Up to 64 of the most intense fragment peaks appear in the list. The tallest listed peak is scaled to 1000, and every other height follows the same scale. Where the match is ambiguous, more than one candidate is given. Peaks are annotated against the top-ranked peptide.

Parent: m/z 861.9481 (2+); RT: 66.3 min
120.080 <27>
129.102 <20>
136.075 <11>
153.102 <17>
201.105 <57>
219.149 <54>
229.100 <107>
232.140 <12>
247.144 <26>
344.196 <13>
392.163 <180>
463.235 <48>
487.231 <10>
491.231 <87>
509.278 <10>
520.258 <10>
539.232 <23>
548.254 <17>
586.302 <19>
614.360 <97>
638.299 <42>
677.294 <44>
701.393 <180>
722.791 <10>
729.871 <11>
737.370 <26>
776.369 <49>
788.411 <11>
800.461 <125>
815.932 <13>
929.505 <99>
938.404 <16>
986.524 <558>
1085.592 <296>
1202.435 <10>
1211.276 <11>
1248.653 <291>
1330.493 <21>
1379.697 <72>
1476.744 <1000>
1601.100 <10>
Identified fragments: 232.14 y2 | 614.36 y6 | 701.39 y7 | 800.46 y8 | 929.51 y9 | 986.52 y10 | 1085.59 y11 | 1248.65 y12 | 1379.70 y13 | 1476.74 y14 | 788.41 y15++ | 247.14 b2 | 344.20 b3 | 638.30 b5 | 737.37 b6 | 729.87 y14-H2O++ | 219.15 a2 | 201.11 int PM-CO | 229.10 int PM | 392.16 int PMY | 491.23 int VPMY | 548.25 int PMYVG | 677.29 int PMYVGE | 120.08 F immonium | 136.08 Y immonium
Likeliest peptide: FVPMYVGEVSPTALRG
Probability correct: 99%
Mods: none | Molecular formula: C79H123N19O22S | Theoretical neutral mass: 1721.8811 Da | Precursor mass error: +0.3 ppm | Bond coverage: 11 of 15 | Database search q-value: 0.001 | Taxon: Homo sapiens | Precursor neutral mass: 1721.882 Da | Residues whose order the peaks leave open: P11-L14, R15-G16

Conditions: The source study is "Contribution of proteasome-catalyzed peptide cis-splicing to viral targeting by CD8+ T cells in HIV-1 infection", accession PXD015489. Source species: Homo sapiens. Sample conditions: strain: C8166; material: T cell line cells; treatment: uninfected; extract: HLA class I-bound peptides (W6/32 immunoprecipitation). Digestion protocol: none (no protease). The peptides were measured on Orbitrap Fusion Lumos.